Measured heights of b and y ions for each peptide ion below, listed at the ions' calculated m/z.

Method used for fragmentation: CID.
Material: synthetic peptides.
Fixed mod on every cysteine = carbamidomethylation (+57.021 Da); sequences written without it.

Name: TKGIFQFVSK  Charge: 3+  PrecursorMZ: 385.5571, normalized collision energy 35
[147.113, 0.02] (y1)
[167.110, 0.01] (y3^2)
[230.150, 0.10] (b2)
[234.145, 0.12] (y2)
[240.644, 0.15] (y4^2)
[274.166, 0.14] (b5^2)
[304.674, 0.12] (y5^2)
[333.213, 0.35] (y3)
[338.195, 0.68] (b6^2)
[378.208, 0.21] (y6^2)
[400.255, 0.16] (b4)
[411.729, 0.18] (b7^2)
[434.750, 0.01] (y7^2)
[461.263, 0.06] (b8^2)
[463.261, 0.08] (y8^2)
[480.282, 1.00] (y4)
[504.779, 0.02] (b9^2)
[527.308, 0.04] (y9^2)
[547.324, 0.14] (b5)
[608.340, 0.17] (y5)
[675.382, 0.09] (b6)
[755.409, 0.03] (y6)

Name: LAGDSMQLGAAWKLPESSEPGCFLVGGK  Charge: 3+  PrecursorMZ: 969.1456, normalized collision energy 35
[357.177, 0.03] (b4)
[360.224, 0.02] (y4)
[467.744, 0.02] (y9^2)
[473.308, 0.02] (y5)
[575.249, 0.03] (b6)
[620.377, 0.04] (y6)
[665.335, 0.02] (b13^2)
[683.819, 0.02] (y13^2)
[703.308, 0.04] (b7)
[721.877, 0.12] (b14^2)
[732.345, 0.41] (y14^2)
[770.403, 0.03] (b15^2)
[780.407, 0.04] (y7)
[788.887, 0.22] (y15^2)
[816.392, 0.11] (b8)
[834.924, 0.07] (b16^2)
[837.429, 0.04] (y8)
[852.935, 0.33] (y16^2)
[873.413, 0.06] (b9)
[878.440, 0.05] (b17^2)
[921.956, 0.07] (b18^2)
[934.482, 1.00] (y9)
[944.451, 0.06] (b10)
[945.975, 0.14] (y17^2)
[981.493, 0.08] (y18^2)
[986.478, 0.03] (b19^2)
[1015.488, 0.09] (b11)
[1017.012, 0.05] (y19^2)
[1035.004, 0.02] (b20^2)
[1045.522, 0.44] (y20^2)
[1063.524, 0.10] (y10)
[1102.064, 0.07] (y21^2)
[1143.530, 0.02] (b22^2)
[1150.556, 0.10] (y11)
[1166.094, 0.05] (y22^2)
[1201.567, 0.12] (b12)
[1217.064, 0.02] (b23^2)
[1231.614, 0.10] (y23^2)
[1237.588, 0.10] (y12)
[1273.606, 0.01] (b24^2)
[1323.141, 0.07] (b25^2)
[1329.662, 0.07] (b13)
[1332.643, 0.03] (y25^2)
[1361.154, 0.09] (y26^2)
[1366.631, 0.04] (y13)
[1396.673, 0.01] (y27^2)
[1442.746, 0.24] (b14)
[1463.683, 0.20] (y14)
[1576.768, 0.01] (y15)

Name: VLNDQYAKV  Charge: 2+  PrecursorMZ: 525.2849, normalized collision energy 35
[213.160, 0.24] (b2)
[246.181, 0.22] (y2)
[317.218, 0.07] (y3)
[327.203, 0.05] (b3)
[419.209, 0.06] (y7^2)
[442.230, 0.07] (b4)
[466.745, 0.37] (b8^2)
[475.751, 0.13] (y8^2)
[480.282, 0.10] (y4)
[570.288, 0.07] (b5)
[608.340, 0.08] (y5)
[723.367, 0.16] (y6)
[733.352, 0.07] (b6)
[804.389, 0.36] (b7)
[837.410, 1.00] (y7)
[932.484, 0.17] (b8)
[950.494, 0.08] (y8)

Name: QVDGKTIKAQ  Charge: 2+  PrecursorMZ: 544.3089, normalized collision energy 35
[218.114, 0.34] (y2)
[228.134, 0.13] (b2)
[315.166, 0.02] (b6^2)
[343.161, 0.21] (b3)
[344.721, 0.07] (y6^2)
[346.208, 0.33] (y3)
[371.708, 0.02] (b7^2)
[373.232, 0.59] (y7^2)
[400.183, 0.06] (b4)
[430.745, 0.39] (y8^2)
[435.756, 0.05] (b8^2)
[459.293, 0.24] (y4)
[471.274, 0.43] (b9^2)
[480.280, 0.16] (y9^2)
[528.278, 0.10] (b5)
[560.340, 0.77] (y5)
[629.325, 0.02] (b6)
[688.435, 0.07] (y6)
[742.409, 0.19] (b7)
[745.457, 0.55] (y7)
[860.484, 1.00] (y8)
[870.504, 0.23] (b8)
[941.541, 0.40] (b9)
[959.552, 0.04] (y9)

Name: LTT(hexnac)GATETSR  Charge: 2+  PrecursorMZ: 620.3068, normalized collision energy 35
[215.139, 0.02] (b2)
[363.199, 0.01] (y3)
[492.241, 0.03] (y4)
[513.241, 0.10] (y8^2)
[519.266, 1.00] (b3)
[593.289, 0.03] (y5)
[721.348, 0.02] (y7)
[1025.475, 0.04] (y8)